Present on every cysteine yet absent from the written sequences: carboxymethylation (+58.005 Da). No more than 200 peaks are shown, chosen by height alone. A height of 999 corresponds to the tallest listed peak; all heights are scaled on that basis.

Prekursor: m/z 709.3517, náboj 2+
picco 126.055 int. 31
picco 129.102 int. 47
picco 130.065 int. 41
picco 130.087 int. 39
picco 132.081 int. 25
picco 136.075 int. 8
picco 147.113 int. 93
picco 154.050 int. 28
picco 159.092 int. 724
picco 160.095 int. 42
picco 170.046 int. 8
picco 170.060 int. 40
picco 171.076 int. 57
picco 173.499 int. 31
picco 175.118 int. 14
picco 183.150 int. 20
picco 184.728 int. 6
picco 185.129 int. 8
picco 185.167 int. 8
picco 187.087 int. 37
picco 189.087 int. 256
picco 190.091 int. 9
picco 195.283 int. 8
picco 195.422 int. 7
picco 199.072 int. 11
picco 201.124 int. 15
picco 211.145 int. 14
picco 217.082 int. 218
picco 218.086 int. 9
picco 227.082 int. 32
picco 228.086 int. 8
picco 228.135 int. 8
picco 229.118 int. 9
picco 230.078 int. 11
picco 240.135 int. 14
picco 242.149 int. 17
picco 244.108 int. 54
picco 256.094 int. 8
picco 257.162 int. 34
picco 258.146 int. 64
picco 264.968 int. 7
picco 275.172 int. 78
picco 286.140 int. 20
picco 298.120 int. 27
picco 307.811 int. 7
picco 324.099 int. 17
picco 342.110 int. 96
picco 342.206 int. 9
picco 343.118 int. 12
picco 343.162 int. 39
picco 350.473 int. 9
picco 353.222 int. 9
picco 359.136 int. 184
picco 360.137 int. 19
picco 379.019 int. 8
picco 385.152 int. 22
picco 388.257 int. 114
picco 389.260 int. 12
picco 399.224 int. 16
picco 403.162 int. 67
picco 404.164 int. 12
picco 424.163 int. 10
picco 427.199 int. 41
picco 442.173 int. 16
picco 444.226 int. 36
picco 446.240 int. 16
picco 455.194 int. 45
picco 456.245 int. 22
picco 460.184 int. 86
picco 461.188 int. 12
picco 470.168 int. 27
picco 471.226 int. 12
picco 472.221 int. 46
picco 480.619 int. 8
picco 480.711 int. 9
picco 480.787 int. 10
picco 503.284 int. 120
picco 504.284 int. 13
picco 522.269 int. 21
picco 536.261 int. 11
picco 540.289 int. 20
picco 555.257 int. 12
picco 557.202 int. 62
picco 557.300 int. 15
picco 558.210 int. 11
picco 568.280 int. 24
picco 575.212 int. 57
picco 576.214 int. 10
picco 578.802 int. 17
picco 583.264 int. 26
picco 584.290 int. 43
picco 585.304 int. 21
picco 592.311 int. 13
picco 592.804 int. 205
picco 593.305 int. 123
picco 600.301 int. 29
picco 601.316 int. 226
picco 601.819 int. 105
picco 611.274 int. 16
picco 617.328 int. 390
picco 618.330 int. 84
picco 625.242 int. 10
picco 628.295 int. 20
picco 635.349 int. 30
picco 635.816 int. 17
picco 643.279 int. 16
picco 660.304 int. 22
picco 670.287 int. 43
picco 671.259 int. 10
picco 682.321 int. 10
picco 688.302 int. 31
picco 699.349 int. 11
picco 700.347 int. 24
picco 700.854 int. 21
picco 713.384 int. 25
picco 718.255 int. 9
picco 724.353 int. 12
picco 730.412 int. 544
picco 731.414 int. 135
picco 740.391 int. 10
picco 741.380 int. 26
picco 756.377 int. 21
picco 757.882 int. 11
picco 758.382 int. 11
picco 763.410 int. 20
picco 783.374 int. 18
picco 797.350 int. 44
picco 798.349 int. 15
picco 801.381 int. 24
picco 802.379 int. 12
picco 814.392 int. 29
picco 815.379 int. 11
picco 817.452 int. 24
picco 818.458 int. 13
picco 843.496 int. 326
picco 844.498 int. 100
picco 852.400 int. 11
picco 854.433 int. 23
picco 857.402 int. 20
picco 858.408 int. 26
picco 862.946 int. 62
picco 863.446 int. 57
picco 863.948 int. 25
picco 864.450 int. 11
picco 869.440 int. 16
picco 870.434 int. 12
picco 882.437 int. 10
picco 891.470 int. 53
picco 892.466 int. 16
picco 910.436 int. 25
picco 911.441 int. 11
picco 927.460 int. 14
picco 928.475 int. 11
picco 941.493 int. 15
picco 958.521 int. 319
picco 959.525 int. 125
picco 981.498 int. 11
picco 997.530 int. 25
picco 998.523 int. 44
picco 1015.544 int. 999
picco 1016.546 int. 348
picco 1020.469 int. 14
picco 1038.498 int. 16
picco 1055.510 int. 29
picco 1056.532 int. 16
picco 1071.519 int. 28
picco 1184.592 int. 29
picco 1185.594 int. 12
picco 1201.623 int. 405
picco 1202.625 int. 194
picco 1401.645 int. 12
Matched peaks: y(1)-H2O (129.102) | y(1)-NH3 (130.087) | y(1) (147.113) | Imm-W (159.092) | Imm-W 13C (160.095) | a(2) (189.087) | a(2) 13C (190.091) | b(2)-H2O (199.072) | int(DL-CO) (201.124) | b(2) (217.082) | b(2) 13C (218.086) | int(LN) (228.135) | int(DL) (229.118) | int(ND) (230.078) | int(LQ) (242.149) | int(WG) (244.108) | y(2)-H2O (257.162) | y(2)-NH3 (258.146) | y(2) (275.172) | int(GDL) (286.140) | int(DLL) (342.206) | int(LND) (343.162) | int(WGD) (359.136) | int(WGD) 13C (360.137) | b(3)-H2O (385.152) | y(3) (388.257) | y(3) 13C (389.260) | int(GDLL) (399.224) | b(3) (403.162) | b(3) 13C (404.164) | b(4)-H2O (442.173) | int(DLLN) (456.245) | b(4) (460.184) | b(4) 13C (461.188) | int(WGDL) (472.221) | y(4) (503.284) | y(4) 13C (504.284) | b(5)-H2O (557.202) | b(5)-H2O 13C (558.210) | b(5) (575.212) | b(5) 13C (576.214) | y(10)-H2O^2+ (592.311) | y(10)-NH3^2+ (592.804) | y(10)-NH3^2+ 13C (593.305) | y(5)-NH3 (600.301) | y(10)^2+ (601.316) | y(10)^2+ 13C (601.819) | y(5) (617.328) | y(5) 13C (618.330) | a(6) (660.304) | b(6)-H2O (670.287) | b(6) (688.302) | p-H2O^2+ (700.347) | p-H2O^2+ 13C (700.854) | y(6)-NH3 (713.384) | y(6) (730.412) | y(6) 13C (731.414) | b(7)-H2O (783.374) | b(7) (801.381) | b(7) 13C (802.379) | y(7) (843.496) | y(7) 13C (844.498) | y(8)-NH3 (941.493) | y(8) (958.521) | y(8) 13C (959.525) | y(9)-H2O (997.530) | y(9)-NH3 (998.523) | y(9) (1015.544) | y(9) 13C (1016.546) | y(10)-NH3 (1184.592) | y(10)-NH3 13C (1185.594) | y(10) (1201.623) | y(10) 13C (1202.625)
Interpretation: SEWGDLLNDLQK
Probability: 99%
Lower-ranked matches: none in contention
Chemical formula: C62H96N16O22 | Error: +0.2 ppm | Order not shown by the fragments: S1-E2

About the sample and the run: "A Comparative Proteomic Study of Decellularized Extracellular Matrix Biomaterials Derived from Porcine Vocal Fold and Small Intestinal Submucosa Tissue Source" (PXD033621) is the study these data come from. The sample was prepared from Sus scrofa. Experimental condition: material: vocal fold; treatment: native (not decellularized). The sample was digested using trypsin. Instrument = Orbitrap Fusion.